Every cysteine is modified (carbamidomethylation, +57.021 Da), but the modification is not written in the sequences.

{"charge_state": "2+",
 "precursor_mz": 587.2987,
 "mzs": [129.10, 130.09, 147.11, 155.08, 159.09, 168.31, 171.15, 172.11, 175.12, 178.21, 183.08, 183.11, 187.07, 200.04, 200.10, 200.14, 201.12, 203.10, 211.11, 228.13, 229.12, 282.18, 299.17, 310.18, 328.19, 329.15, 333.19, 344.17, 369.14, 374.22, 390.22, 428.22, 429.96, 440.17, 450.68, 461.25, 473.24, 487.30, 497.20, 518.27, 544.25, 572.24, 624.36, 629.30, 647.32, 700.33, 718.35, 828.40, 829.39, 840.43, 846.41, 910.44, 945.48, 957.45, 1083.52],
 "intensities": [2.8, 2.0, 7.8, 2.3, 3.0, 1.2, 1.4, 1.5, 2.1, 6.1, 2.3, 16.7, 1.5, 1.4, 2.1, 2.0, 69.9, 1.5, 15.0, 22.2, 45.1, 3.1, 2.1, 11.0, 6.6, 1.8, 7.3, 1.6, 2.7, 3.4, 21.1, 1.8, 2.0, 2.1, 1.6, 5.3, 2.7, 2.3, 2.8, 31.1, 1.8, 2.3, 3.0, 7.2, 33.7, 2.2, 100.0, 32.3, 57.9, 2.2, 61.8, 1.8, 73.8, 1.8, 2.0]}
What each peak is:
147.11: y1 +K
333.19: y2 +W
390.22: y3 +G
461.25: y4 +A
518.27: y5 +G
647.32: y6 +E
718.35: y7 +A
846.41: y8 +Q
945.48: y9 +V
473.24: y9++
229.12: b2 +EV
328.19: b3 +V
129.10: y1-H2O
130.09: y1-NH3
629.30: y6-H2O
828.40: y8-H2O
829.39: y8-NH3
211.11: b2-H2O
310.18: b3-H2O
201.12: a2
172.11: internal QA-CO
187.07: internal EG
200.10: internal QA
200.14: internal VQ-CO
228.13: internal VQ
299.17: internal VQA
329.15: internal QAE
428.22: internal VQAE
159.09: imm(W)
Proposed peptide: EVVQAEGAGWK 99%
Formula: C52H80N14O17 | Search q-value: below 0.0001 | Protein: Piwi-like protein Ago3 (LOC113491833, A0A7E5V964) | Residues: 350-360 | Observed mass: 1172.583 Da | Stretches of unproven order: E1-V2

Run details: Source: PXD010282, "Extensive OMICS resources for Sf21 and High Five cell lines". Organisms in this study: Spodoptera frugiperda and Trichoplusia ni. Sample conditions: strain: High Five; material: cells; extract: tryptic peptides, high pH reversed-phase prefractionated; method: MaxQuant Andromeda peak list, HCD FTMS. The peptides result from digestion with trypsin. These are deconvoluted peaks, so an ion of higher charge, the precursor included, can appear at its 1+ m/z.